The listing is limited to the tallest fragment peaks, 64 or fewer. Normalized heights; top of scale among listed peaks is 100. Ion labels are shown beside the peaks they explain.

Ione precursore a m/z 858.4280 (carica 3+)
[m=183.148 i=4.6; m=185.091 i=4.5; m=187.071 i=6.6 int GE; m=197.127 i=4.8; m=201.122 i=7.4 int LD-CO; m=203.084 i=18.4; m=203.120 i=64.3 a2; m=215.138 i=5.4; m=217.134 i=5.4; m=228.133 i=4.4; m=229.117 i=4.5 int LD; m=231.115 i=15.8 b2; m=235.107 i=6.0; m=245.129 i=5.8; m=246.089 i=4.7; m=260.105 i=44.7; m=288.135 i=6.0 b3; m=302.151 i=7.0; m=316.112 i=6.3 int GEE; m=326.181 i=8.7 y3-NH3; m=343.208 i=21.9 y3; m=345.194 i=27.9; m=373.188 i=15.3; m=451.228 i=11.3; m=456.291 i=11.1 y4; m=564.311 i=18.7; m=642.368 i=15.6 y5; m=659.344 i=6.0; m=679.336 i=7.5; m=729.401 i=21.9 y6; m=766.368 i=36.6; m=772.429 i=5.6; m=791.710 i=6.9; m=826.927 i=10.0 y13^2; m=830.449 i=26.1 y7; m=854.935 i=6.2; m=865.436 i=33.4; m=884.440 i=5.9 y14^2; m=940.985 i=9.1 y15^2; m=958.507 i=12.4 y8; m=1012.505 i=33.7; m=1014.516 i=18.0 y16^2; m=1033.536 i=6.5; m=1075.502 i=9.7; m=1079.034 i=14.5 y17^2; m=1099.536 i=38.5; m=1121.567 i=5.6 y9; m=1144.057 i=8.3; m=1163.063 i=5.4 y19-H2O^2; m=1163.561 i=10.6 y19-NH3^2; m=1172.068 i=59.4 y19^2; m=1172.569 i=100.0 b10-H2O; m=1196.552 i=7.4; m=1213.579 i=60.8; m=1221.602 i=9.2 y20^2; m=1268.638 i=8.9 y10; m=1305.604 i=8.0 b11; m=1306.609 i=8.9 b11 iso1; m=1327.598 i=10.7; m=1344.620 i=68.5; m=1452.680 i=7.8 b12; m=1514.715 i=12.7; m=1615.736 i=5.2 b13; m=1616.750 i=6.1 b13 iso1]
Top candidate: MVGEEFLDRLDFYQTSWLPAR
Certainty: 90%
Close rivals: none close
PTMs: none; Precursor mass error: +7.8 ppm; Explained intensity: 49%; Bonds covered: 16 of 20; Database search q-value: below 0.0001; Protein: Myg1 exonuclease (MYG1, A0A671Y9K1); Position in protein: 244-264; Organism: Sparus aurata
Likely co-fragmented peptide: AMGIMNSFVSDIFER (2+, m/z 858.90): b2 203.084 | b3 260.105 | b4 373.188 | y3 451.228 | y4 564.311 | y5 679.336 | y6 766.368 | y7 865.436 | y8 1012.505 | y9 1099.536 | y10 1213.579 | y11 1344.620 | y13 1514.715

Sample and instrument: Source species: Sparus aurata. Sample details: material: skin mucus; treatment: hypoxia. Digestion enzyme: trypsin. MS used: Q Exactive.